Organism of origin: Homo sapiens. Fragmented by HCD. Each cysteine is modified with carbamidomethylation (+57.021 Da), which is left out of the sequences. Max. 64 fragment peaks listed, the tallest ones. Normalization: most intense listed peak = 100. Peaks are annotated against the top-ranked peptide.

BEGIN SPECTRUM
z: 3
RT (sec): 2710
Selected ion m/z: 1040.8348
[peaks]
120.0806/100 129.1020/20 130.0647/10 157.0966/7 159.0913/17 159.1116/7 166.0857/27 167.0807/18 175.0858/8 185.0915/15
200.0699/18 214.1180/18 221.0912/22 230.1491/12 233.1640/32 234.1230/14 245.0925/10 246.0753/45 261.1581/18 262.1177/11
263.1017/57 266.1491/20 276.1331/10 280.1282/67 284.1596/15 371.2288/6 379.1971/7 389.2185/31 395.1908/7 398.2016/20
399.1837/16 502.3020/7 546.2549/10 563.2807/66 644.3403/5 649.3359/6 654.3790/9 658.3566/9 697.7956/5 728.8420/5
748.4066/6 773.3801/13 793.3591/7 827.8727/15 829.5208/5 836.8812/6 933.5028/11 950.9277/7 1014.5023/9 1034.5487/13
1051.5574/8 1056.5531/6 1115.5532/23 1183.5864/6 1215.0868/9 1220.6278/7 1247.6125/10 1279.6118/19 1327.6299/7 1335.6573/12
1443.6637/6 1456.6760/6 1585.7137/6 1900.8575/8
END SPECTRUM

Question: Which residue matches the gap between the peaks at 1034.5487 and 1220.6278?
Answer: The two peaks differ by 186.0791; this matches tryptophan (W), residue mass 186.0793.

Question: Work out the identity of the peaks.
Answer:
166.0857	y(1)
280.1282	y(2)
379.1971	y(3)
563.2807	y(5)
933.5028	y(8)
1034.5487	y(9)
1220.6278	y(10)
1335.6573	y(11)
261.1581	b(2)
389.2185	b(3)
502.3020	b(4)
649.3359	b(5)
748.4066	b(6)
1014.5023	b(8)
1115.5532	b(9)
1327.6299	b(11)
1456.6760	b(12)
728.8420	b(12)^2
1585.7137	b(13)
793.3591	b(13)^2
836.8812	b(14)^2
1900.8575	b(16)
950.9277	b(16)^2
1215.0868	b(20)^2
1279.6118	b(21)^2
262.1177	y(2)-18
263.1017	y(2)-17
546.2549	y(5)-17
1051.5574	b(9)-64
827.8727	b(14)-18^2
233.1640	a(2)
157.0966	internal PS-28
167.0807	internal PS-18
185.0915	internal PS
214.1180	internal VN
230.1491	internal TK
266.1491	internal PSV-18
276.1331	internal FQ
284.1596	internal PSV
371.2288	internal KIE
398.2016	internal PSVN
120.0806	immonium F
159.0913	immonium W

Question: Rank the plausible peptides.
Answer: LFQLM(ox)VEHTPDEESIDWTKIEPSVNF, 0.99

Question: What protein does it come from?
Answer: Vesicular integral-membrane protein VIP36 (LMAN2, Q12907), residues 273 to 298.

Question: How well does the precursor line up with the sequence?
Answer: The error is +0.9 ppm, given a calculated m/z of 1040.8339.

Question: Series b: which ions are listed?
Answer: b2, b3, b4, b5, b6, b8, b9, b11, b12, b13, b14, b16, b20 and b21.